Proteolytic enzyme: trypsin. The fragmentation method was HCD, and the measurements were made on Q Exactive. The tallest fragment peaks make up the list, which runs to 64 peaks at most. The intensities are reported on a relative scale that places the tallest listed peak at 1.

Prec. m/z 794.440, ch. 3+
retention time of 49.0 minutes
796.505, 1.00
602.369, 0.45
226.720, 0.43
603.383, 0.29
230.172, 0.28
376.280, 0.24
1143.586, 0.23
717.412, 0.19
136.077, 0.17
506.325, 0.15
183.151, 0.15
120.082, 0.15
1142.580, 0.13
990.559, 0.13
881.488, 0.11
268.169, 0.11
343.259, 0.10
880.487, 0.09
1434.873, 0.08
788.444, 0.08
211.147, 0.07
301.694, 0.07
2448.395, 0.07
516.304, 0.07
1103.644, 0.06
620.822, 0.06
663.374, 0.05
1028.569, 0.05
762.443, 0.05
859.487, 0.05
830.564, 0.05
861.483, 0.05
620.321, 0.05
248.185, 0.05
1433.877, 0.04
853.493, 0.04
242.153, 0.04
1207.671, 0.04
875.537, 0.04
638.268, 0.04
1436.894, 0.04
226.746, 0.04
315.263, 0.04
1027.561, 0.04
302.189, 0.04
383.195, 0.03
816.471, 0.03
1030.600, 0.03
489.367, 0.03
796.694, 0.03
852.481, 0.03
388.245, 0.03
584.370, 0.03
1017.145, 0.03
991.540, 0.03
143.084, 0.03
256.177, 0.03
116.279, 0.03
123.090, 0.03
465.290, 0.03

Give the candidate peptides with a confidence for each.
{"[TMT6plex]-IYPGGYFDPLGLAADPEK[TMT6plex]": "99%"}

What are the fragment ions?
376.280 -> y1, 602.369 -> y3, 301.694 -> y3(2+), 788.444 -> y5, 859.487 -> y6, 343.259 -> b1, 506.325 -> b2, 603.383 -> b3, 717.412 -> b5, 880.487 -> b6, 1027.561 -> b7, 1142.580 -> b8, 584.370 -> y3-H2O, 315.263 -> a1, 242.153 -> int GLA, 268.169 -> int PLG, 383.195 -> int DPLG, 120.082 -> imm(F), 136.077 -> imm(Y), 230.172 -> intact tag

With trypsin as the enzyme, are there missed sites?
Zero.

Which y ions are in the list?
y1, y3, y5 and y6.